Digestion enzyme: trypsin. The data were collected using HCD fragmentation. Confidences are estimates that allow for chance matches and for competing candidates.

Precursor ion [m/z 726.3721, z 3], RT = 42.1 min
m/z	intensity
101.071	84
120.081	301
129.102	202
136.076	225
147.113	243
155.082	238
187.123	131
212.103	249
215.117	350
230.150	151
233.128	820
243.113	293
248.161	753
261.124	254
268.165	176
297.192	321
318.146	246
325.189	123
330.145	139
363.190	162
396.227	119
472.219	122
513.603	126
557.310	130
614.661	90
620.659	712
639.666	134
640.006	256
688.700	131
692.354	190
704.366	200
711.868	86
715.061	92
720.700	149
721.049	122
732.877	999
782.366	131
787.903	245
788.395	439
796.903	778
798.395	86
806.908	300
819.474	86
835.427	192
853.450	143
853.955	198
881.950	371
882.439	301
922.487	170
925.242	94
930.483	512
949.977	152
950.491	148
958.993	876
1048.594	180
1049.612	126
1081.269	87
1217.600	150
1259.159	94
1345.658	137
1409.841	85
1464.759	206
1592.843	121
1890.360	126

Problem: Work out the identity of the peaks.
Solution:
y1+ 147.113
y2+ 248.161
y3+ 363.190
y9+ 1048.594
y14++ 704.366
y15+ 1464.759
y15++ 732.877
y16++ 796.903
y17++ 853.450
y18++ 881.950
y19++ 930.483
y19+++ 620.659
y20++ 958.993
y20+++ 639.666
b2+ 261.124
b3+ 318.146
b5+ 472.219
y1-H2O+ 129.102
y2-H2O+ 230.150
y16-H2O++ 787.903
y16-NH3++ 788.395
y20-H2O++ 949.977
y20-NH3++ 950.491
b2-H2O+ 243.113
a2+ 233.128
precursor-NH3+++ 720.700
int. GP 155.082
int. GPG 212.103
int. PGL 268.165
int. GPGL 325.189
int. PGLQ 396.227
imm. Q 101.071
imm. F 120.081
y20+++ isotope 640.006
y17++ isotope 853.955

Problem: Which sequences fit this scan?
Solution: [+42.0106]-AFGPGLQGGSAGSPARFTIDTK, very high